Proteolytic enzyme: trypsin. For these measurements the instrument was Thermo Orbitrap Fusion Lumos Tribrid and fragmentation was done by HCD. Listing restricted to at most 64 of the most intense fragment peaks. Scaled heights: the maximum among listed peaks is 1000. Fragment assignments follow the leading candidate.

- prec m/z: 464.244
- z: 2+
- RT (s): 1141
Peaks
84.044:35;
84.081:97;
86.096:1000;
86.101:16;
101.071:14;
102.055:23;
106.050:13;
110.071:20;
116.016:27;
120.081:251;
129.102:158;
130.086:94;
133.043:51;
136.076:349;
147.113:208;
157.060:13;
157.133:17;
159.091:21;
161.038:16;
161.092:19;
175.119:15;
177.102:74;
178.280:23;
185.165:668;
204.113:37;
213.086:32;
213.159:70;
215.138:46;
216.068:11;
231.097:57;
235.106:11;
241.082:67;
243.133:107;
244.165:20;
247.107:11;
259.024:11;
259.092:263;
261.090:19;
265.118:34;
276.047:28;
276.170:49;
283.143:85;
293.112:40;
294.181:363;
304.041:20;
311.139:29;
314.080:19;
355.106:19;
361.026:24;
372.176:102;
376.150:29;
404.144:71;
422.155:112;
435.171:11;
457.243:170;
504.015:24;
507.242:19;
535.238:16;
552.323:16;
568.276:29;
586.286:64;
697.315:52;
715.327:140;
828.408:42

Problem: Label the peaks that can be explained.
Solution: imm(E-H2O) = 84.044, imm(K-NH3) = 84.081, imm(L/I) = 86.096, imm(E) = 102.055, imm(F) = 120.081, y1-H2O = 129.102, y1-NH3 = 130.086, imm(Y) = 136.076, y1 = 147.113, a2 = 185.165, b2 = 213.159, IE-CO internal = 215.138, EE-CO internal = 231.097, EE-H2O internal = 241.082, IE internal = 243.133, EE internal = 259.092, EY-CO internal = 265.118, y2-H2O = 276.170, YF-CO internal = 283.143, EY internal = 293.112, y2 = 294.181, YF internal = 311.139, IEE internal = 372.176, EEY-H2O internal = 404.144, EEY internal = 422.155, y3 = 457.243, IEEY internal = 535.238, y4-H2O = 568.276, y4 = 586.286, y5-H2O = 697.315, y5 = 715.327, y6 = 828.408

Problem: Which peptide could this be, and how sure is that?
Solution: VIEEYFK
Certainty: 98%
Not ruled out: n/a

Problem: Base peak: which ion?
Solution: m/z 86.096, ion imm(L/I), the immonium ion of leucine or isoleucine.

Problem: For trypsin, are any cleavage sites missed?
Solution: None were missed.

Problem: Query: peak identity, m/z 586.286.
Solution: m/z 586.286, ion y4, the last 4 residues (EYFK), charge 1+.